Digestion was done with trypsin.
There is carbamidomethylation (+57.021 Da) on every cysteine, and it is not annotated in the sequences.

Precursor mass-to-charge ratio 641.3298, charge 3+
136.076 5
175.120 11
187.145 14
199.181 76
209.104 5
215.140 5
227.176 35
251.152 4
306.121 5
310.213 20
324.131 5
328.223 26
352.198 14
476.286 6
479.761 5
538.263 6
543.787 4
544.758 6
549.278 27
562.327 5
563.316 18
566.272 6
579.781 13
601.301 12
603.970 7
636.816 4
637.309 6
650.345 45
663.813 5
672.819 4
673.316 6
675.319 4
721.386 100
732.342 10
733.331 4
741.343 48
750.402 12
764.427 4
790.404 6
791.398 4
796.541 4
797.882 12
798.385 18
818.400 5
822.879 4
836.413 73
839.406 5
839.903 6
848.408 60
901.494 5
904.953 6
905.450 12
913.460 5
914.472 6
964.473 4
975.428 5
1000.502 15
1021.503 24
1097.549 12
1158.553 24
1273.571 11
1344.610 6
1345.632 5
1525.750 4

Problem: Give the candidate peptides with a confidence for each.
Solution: ILTLHADHGQN(deam)ASSTTVR
Conf.: 99%

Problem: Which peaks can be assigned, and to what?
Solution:
175.120 y1
476.286 y4
563.316 y5
650.345 y6
721.386 y7
836.413 y8
964.473 y9
1021.503 y10
1158.553 y11
579.781 y11 2+
1273.571 y12
1344.610 y13
672.819 y13 2+
741.343 y14 2+
797.882 y15 2+
848.408 y16 2+
904.953 y17 2+
227.176 b2
328.223 b3
764.427 b7
901.494 b8
479.761 b9 2+
543.787 b10 2+
601.301 b11 2+
636.816 b12 2+
818.400 y8-H2O
663.813 y13-H2O 2+
732.342 y14-H2O 2+
839.406 y16-H2O 2+
839.903 y16-NH3 2+
310.213 b3-H2O
199.181 a2
187.145 int. LT-CO
209.104 int. HA
215.140 int. LT
251.152 int. LH
324.131 int. HAD
352.198 int. TLH
673.316 y13 2+ M+1
798.385 y15 2+ M+1
905.450 y17 2+ M+1

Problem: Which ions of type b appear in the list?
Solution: b2, b3, b7, b8, b9, b10, b11 and b12.

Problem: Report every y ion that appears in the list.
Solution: y1, y4, y5, y6, y7, y8, y9, y10, y11, y12, y13, y14, y15, y16 and y17.

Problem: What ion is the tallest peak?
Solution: m/z 721.386 is due to y7, that is, the last 7 residues (ASSTTVR), charge 1+.

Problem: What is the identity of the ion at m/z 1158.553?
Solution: m/z 1158.553 represents y11, namely the last 11 residues (HGQNASSTTVR), charge 1+.